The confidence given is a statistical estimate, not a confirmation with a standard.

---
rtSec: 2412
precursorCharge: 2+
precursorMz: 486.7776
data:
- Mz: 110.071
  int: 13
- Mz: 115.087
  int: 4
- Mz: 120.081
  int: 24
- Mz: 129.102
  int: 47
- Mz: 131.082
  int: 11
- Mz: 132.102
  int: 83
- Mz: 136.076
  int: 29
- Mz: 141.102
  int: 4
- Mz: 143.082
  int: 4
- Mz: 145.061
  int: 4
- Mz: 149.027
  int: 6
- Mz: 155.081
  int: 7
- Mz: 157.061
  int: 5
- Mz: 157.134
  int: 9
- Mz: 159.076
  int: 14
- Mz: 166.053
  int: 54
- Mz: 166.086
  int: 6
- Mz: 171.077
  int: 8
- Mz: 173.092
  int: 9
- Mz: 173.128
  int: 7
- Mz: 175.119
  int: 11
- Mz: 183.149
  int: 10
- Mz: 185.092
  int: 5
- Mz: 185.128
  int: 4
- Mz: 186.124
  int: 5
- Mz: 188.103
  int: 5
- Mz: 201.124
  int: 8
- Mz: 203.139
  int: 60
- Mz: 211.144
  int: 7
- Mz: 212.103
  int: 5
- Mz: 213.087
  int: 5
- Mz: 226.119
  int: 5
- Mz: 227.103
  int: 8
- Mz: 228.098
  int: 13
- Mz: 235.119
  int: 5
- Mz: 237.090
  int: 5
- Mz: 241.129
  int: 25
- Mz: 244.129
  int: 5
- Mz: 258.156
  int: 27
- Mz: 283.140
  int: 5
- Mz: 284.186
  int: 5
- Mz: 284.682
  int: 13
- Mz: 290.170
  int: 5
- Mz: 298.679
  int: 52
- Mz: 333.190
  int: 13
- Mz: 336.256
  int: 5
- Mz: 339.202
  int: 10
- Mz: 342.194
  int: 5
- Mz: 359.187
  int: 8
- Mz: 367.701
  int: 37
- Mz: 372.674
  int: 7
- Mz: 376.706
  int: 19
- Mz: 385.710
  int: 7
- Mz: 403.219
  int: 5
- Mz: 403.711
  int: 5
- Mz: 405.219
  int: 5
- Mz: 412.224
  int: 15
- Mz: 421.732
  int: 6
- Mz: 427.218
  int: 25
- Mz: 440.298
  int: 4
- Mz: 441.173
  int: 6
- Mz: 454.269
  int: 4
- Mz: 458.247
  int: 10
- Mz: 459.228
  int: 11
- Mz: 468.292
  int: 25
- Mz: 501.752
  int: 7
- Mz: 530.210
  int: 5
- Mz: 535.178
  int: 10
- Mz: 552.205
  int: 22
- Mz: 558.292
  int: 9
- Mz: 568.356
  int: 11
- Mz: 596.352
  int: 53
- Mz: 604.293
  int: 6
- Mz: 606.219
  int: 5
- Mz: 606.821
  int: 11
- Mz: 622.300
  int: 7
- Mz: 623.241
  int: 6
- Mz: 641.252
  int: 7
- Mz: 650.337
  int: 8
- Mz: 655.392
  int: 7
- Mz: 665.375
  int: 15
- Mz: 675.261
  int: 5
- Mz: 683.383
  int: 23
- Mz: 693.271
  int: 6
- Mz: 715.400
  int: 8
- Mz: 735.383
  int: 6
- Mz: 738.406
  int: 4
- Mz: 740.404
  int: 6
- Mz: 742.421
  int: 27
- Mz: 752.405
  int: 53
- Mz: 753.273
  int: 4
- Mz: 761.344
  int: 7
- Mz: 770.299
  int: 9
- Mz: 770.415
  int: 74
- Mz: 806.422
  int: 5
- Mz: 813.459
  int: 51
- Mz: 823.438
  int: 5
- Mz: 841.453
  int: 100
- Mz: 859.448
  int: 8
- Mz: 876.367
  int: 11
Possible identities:
* TRPLQSSAL, 99%
Molecular formula: C41H73N13O14 | Precursor mass error: +0.7 ppm | Explained intensity: 56% | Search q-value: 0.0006 | Order not fixed by the main ion series: T1-R2, P3-L4
Assigned peaks: internal-SA-CO (131.08), y1 (132.10), internal-SA (159.08), internal-PL-CO (183.15), y2-H2O (185.13), y2 (203.14), internal-PL (211.14), b2-NH3 (241.13), b2 (258.16), y3 (290.17), b5 2+ (298.68), b6-H2O 2+ (333.19), internal-PLQ (339.20), b6 2+ (342.19), b7-H2O 2+ (376.71), b7 2+ (385.71), b8-H2O 2+ (412.22), a4 (440.30), b4 (468.29), a5 (568.36), b5 (596.35), a6 (655.39), b6-H2O (665.38), b6 (683.38), y7 (715.40), a7 (742.42), b7-H2O (752.41), b7 (770.42), a8 (813.46), b8-H2O (823.44), b8 (841.45)

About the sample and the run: The biological source of the sample is Homo sapiens. Conditions of this sample: extract: HLA-I bound peptides (immunoprecipitation). The experiment did not involve protease digestion of the sample. Peptides were fragmented with HCD and the spectra were recorded on Orbitrap Fusion Lumos.